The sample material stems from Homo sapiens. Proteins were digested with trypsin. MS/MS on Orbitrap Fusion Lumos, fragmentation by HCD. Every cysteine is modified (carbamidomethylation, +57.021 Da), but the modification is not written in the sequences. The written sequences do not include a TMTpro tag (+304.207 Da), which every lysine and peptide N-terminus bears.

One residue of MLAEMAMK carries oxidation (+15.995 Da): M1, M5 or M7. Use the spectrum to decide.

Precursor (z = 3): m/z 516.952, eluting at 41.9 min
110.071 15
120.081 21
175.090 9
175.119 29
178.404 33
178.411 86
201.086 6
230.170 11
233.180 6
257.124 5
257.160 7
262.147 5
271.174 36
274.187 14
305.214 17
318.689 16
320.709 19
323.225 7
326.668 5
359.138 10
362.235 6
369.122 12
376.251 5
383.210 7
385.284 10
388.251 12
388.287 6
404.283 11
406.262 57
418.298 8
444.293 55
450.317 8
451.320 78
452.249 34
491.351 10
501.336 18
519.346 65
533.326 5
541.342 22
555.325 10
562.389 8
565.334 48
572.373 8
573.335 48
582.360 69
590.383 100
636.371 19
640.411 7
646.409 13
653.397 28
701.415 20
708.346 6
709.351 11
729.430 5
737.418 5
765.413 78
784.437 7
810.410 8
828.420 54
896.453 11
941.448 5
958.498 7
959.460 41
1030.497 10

site: M1 | peptide: M(ox)LAEMAMK. The evidence from b1 at 452.249, b4 at 765.413 and y4 at 784.437 fits M1 and not M5. The ion evidence from b2 at 565.334, y2 at 582.360 and b4 at 765.413 matches a modified M1 and not a modification on M7.

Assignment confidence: 0.99
Peak labels: 305.21 [whole tag], 318.69 [y3-17^2], 451.32 [y1], 452.25 [b1], 501.34 [b2-64], 565.33 [b2], 572.37 [b3-64], 582.36 [y2], 636.37 [b3], 653.40 [y3], 701.42 [b4-64], 737.42 [a4], 765.41 [b4], 784.44 [y4], 896.45 [b5]